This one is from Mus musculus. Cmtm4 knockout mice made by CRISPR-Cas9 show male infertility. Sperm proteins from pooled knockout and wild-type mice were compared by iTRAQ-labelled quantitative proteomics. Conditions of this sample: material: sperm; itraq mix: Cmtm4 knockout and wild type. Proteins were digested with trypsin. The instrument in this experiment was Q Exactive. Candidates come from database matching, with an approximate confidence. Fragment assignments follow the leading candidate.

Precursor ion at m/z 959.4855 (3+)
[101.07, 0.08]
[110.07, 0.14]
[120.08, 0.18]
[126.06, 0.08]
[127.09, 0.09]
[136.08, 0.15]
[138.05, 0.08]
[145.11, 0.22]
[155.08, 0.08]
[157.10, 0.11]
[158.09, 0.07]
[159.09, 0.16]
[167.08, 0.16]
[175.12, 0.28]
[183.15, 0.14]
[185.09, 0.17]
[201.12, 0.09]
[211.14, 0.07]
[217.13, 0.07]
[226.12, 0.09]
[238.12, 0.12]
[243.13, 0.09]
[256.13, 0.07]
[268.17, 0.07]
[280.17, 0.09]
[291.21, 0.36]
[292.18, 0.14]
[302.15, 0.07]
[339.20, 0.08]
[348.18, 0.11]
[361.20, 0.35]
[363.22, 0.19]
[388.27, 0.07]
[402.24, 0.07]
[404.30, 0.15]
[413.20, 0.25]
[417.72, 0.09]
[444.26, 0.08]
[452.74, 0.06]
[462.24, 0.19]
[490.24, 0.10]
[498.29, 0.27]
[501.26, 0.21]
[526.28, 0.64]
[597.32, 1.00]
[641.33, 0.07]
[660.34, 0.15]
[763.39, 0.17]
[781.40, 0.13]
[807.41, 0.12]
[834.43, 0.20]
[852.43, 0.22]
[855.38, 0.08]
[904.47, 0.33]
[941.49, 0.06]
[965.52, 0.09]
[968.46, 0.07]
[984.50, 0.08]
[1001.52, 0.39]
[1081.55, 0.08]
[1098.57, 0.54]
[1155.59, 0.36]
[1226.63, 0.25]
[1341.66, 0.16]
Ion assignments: b4 597.32 | b3 526.28 | y9 1098.57 | y8 1001.52 | y10 1155.59 | y2 361.20 | y7 904.47 | y1 175.12 | a3 498.29 | internal-PSLD 413.20 | y11 1226.63 | b7 852.43 | tag ion 145.11 | y8^2 501.26 | b7-H2O 834.43 | b2 363.22 | Imm-F 120.08 | internal-PS 185.09 | b6-H2O 763.39 | Imm-W 159.09 | internal-PS-H2O 167.08 | y12 1341.66 | Imm-Y 136.08 | y5 660.34 | b1 292.18 | b6 781.40 | internal-APS-H2O 238.12 | y6 807.41 | internal-PS-CO 157.10 | y3 490.24 | b8 965.52 | internal-GP-CO 127.09 | internal-SL 201.12 | internal-LE 243.13 | internal-AGP 226.12 | y8-NH3 984.50 | y9-NH3 1081.55 | internal-GP 155.08 | y1-NH3 158.09 | internal-PPFGLE 641.33 | internal-PFG 302.15 | internal-APS 256.13 | y7^2 452.74
Possible sequences:
1. [+144.1021]-FAYAPSALEGSPSLDAGPPPFGLEWR - 0.99
Explained intensity: 80%
Bond coverage: 18 of 25
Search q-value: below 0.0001
Organism: Mus musculus